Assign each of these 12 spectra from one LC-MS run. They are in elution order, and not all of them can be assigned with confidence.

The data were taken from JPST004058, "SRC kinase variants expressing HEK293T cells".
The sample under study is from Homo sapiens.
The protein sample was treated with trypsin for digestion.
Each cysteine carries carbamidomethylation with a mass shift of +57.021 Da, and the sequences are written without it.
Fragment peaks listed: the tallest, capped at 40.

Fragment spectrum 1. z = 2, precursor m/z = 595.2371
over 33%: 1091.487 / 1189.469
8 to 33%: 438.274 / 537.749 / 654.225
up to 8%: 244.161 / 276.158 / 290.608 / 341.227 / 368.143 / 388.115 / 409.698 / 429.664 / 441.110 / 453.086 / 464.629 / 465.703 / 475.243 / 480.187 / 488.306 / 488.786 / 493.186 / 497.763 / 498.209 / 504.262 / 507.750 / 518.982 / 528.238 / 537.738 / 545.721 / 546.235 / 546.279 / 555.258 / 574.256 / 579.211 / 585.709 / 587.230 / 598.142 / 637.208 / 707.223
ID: S[Phospho]RSSSS[Phospho]PPPK 25%; else SRS[Phospho]SSS[Phospho]PPPK 10%; else SRSSS[Phospho]S[Phospho]PPPK 5%; else SRSS[Phospho]SS[Phospho]PPPK 5%; else something unlisted 55%
The peaks do not settle the modification site.
Identified fragments, assuming the first: 1189.47 [precursor], 438.27 [y4], 654.23 [b6-H3PO4], 244.16 [y2]

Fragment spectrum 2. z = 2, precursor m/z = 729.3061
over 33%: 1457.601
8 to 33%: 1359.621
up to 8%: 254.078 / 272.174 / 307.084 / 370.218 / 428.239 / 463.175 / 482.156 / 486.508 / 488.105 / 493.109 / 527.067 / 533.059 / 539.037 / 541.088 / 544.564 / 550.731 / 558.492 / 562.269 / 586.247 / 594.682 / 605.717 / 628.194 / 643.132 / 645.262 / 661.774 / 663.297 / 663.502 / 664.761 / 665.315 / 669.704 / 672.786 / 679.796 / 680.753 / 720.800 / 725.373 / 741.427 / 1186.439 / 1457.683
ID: NSSSSSS[Phospho]PSERPR 25%; else NSSSSSSPS[Phospho]ERPR 20%; else NSSSSS[Phospho]SPSERPR 5%; else something unlisted 50%
The peaks do not settle the modification site.
Identified fragments, assuming the first: 1457.60 [precursor], 463.18 [b5], 720.80 [precursor-NH3^2+], 272.17 [y2], 1186.44 [b11]

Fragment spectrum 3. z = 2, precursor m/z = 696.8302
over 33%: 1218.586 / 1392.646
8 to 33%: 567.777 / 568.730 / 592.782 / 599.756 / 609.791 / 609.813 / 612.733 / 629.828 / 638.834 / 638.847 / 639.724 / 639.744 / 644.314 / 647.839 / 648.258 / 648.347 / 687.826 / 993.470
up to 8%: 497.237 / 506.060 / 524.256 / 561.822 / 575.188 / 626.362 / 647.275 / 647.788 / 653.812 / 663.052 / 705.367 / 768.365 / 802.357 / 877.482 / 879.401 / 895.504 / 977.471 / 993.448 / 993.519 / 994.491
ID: SSPQPQQTS[Phospho]PKK 75%; else SSPQPQQT[Phospho]SPKK 10%
The peaks do not settle the modification site.
Protein's organism: Homo sapiens
Identified fragments, assuming the first: 1392.65 [precursor], 1218.59 [y10], 609.79 [y10^2+], 993.47 [y8], 687.83 [precursor-H2O^2+], 647.84 [precursor-H3PO4^2+], 644.31 [y11-H2O^2+], 497.24 [b5], 768.37 [y6], 879.40 [y7-NH3], 895.50 [y8-H3PO4]

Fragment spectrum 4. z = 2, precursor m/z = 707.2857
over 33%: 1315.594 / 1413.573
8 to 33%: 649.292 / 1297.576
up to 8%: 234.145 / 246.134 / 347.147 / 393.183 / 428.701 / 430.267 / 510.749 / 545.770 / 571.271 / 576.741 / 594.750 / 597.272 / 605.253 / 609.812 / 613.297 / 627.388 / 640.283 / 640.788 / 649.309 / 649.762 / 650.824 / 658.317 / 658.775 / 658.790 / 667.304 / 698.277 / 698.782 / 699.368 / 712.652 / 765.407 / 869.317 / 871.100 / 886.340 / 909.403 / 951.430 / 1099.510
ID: SSSPY[Phospho]SKS[Phospho]PVSK 65%; else SSSPYS[Phospho]KS[Phospho]PVSK 10%; else SSS[Phospho]PYSKS[Phospho]PVSK 10%; else something unlisted 15%
The peaks do not settle the modification site.
Protein's organism: Homo sapiens
Identified fragments, assuming the first: 1413.57 [precursor], 430.27 [y4], 698.78 [precursor-NH3^2+], 234.15 [y2], 576.74 [y9^2+], 597.27 [y5], 627.39 [y6-H3PO4], 571.27 [y10-H3PO4^2+], 698.28 [precursor-H2O^2+], 886.34 [b8-H3PO4]

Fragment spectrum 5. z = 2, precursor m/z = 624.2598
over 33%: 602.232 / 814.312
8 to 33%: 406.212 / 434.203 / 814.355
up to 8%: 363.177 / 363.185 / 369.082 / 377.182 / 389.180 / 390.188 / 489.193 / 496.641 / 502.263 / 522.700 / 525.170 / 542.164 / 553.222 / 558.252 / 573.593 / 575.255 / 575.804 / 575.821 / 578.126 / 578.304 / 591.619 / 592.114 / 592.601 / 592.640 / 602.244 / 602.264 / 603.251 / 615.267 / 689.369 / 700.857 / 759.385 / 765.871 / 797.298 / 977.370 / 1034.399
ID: AAAGYPDPY[Phospho]SR 98%
Precursor mass error: +2.5 ppm
Protein's organism: Homo sapiens
Identified fragments: 814.31 [y6], 602.23 [y4], 434.20 [b5], 1034.40 [y8], 977.37 [y7], 489.19 [y7^2+], 553.22 [y9^2+], 389.18 [int. AGYP]

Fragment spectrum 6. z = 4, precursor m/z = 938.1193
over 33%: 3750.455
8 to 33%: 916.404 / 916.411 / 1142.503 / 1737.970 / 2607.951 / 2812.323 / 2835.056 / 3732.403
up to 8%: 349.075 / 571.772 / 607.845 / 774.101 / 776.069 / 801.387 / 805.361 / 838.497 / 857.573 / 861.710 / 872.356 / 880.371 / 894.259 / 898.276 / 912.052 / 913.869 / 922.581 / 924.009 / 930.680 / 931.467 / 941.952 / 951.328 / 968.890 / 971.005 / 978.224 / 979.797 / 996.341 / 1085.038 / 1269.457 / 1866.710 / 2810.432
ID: no confident match

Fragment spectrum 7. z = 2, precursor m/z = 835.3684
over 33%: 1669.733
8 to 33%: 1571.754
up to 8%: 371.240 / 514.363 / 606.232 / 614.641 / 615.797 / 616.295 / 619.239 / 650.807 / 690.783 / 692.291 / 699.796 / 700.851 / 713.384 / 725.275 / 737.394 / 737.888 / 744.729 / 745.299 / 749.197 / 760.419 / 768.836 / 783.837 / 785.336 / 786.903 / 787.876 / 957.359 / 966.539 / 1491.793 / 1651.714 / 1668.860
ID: GSKS[Phospho]PS[Phospho]PRPNMPVR 65%; else GS[Phospho]KSPS[Phospho]PRPNMPVR 25%
The peaks do not settle the modification site.
Protein's organism: Homo sapiens
Identified fragments, assuming the first: 1669.73 [precursor], 616.30 [y10^2+ 13C], 615.80 [y10^2+], 713.38 [y6], 371.24 [y3], 957.36 [b8], 966.54 [y8], 690.78 [y11-NH3^2+], 606.23 [b6-H3PO4]

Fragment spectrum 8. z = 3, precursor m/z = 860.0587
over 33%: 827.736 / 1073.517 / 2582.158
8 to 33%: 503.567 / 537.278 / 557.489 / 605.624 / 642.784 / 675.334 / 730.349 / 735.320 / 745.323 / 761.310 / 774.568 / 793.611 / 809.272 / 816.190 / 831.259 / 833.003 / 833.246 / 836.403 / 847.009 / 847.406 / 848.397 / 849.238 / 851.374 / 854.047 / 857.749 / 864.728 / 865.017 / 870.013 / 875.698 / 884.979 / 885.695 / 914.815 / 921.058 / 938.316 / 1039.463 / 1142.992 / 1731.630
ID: APKPPTDGSTS[Phospho]PTSTPSEDQEALGK 30%; else APKPPTDGS[Phospho]TSPTSTPSEDQEALGK 10%; else APKPPT[Phospho]DGSTSPTSTPSEDQEALGK 10%; else APKPPTDGST[Phospho]SPTSTPSEDQEALGK 5%; else something unlisted 45%
The peaks do not settle the modification site.
Identified fragments, assuming the first: 1073.52 [y10], 730.35 [y14^2+], 854.05 [precursor-H2O^3+]

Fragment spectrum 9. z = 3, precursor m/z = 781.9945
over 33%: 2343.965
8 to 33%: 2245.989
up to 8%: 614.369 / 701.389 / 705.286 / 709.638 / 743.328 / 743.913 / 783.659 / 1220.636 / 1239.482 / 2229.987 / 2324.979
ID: TNSS[Phospho]DSERS[Phospho]PDLGHSTQIPR 10%; else TNS[Phospho]SDSERS[Phospho]PDLGHSTQIPR 10%; else T[Phospho]NSSDSERS[Phospho]PDLGHSTQIPR 10%; else TNSSDS[Phospho]ERS[Phospho]PDLGHSTQIPR 5%; else something unlisted 65%
The peaks do not settle the modification site.
Identified fragments, assuming the first: 2343.97 [precursor], 1220.64 [y11], 701.39 [y6], 614.37 [y5]

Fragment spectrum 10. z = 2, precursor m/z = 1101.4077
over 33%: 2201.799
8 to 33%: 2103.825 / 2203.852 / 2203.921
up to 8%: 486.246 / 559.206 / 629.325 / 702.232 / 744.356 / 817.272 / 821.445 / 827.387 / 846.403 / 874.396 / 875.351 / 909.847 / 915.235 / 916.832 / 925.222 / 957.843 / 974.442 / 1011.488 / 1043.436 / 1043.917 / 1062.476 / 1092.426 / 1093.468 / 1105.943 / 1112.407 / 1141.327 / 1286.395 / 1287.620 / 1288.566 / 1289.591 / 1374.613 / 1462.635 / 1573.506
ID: TWDDDS[Phospho]DPESETDPDAQAK 85%; else something unlisted 15%
Precursor mass error: +2.3 ppm
Protein's organism: Homo sapiens
Identified fragments: 2201.80 [precursor], 629.33 [y6], 915.24 [b7], 744.36 [y7], 817.27 [b7-H3PO4], 957.84 [y17^2+], 1141.33 [b9], 702.23 [b6-H3PO4], 827.39 [y8-H2O], 1573.51 [b13], 974.44 [y9]

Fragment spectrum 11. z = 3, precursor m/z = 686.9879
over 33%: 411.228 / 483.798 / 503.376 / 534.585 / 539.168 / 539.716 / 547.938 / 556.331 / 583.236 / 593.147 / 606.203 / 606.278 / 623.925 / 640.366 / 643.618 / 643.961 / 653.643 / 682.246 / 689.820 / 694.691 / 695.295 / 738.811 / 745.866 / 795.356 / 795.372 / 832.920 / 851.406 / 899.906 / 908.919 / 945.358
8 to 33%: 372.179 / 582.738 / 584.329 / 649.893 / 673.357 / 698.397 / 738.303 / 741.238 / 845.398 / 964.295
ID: IEEVLSPEGS[Phospho]PSKS[Phospho]PSKK 15%; else IEEVLSPEGSPSKS[Phospho]PS[Phospho]KK 10%; else IEEVLSPEGSPS[Phospho]KS[Phospho]PSKK 5%; else IEEVLS[Phospho]PEGSPSKS[Phospho]PSKK 5%; else something unlisted 65%
The peaks do not settle the modification site.
Identified fragments, assuming the first: 606.28 [y16^3+], 556.33 [a5], 908.92 [y16^2+], 899.91 [y16-H2O^2+], 745.87 [y14-H3PO4^2+], 372.18 [b3], 584.33 [b5], 738.30 [y13^2+]

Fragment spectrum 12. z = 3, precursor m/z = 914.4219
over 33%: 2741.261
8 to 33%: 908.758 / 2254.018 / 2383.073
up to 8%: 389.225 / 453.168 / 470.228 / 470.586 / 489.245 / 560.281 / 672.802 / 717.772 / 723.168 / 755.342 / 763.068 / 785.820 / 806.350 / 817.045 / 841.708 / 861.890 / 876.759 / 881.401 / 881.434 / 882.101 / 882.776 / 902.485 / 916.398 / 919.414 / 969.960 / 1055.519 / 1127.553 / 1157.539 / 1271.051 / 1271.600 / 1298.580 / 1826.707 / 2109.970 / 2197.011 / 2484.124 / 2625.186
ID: VTGTEGSSSTLVDYTSTSSTGGS[Phospho]PVRK 60%; else VTGTEGSSSTLVDY[Phospho]TSTSSTGGSPVRK 20%; else VTGTEGSSSTLVDYTSTSST[Phospho]GGSPVRK 5%; else something unlisted 15%
The peaks do not settle the modification site.
Protein's organism: Homo sapiens
Identified fragments, assuming the first: 2741.26 [precursor], 2254.02 [y22], 908.76 [precursor-NH3^3+], 2383.07 [y23], 2109.97 [y20], 2625.19 [y26-NH3], 2484.12 [y24], 881.43 [y8], 2197.01 [y21], 881.40 [y26^3+], 806.35 [b9], 672.80 [y13^2+], 470.23 [b5-H2O], 1271.05 [y25^2+]